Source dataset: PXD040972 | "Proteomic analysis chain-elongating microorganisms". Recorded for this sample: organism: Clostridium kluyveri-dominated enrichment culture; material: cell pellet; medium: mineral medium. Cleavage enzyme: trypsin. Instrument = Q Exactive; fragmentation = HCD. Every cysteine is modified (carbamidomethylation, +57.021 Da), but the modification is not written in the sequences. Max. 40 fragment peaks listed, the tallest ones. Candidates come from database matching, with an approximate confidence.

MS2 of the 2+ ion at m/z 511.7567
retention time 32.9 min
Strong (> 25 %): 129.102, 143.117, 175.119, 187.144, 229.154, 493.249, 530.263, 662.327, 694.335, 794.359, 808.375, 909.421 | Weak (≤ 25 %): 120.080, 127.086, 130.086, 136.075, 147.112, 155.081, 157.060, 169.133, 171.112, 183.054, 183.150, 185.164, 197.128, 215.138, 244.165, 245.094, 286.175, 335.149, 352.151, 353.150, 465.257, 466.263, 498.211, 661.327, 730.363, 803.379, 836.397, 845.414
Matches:
1. LGANHPM[+15.9949]GPL (confidence 99%)
Modified residues: oxidation on M7
Elemental formula: C44H71N13O13S
Calculated monoisotopic mass: 1021.5015 Da
Intensity explained: 30%
Backbone bonds with an ion: 5 of 9
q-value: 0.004
Order not fixed by the main ion series: A3-H5, P6-M7, P9-L10
Peak annotations: 229.154 -> y2, 286.175 -> y3, 530.263 -> y5, 909.421 -> y9, 171.112 -> b2, 493.249 -> b5, 794.359 -> b8, 466.263 -> y5-CH4SO, 730.363 -> b8-CH4SO, 143.117 -> a2, 465.257 -> a5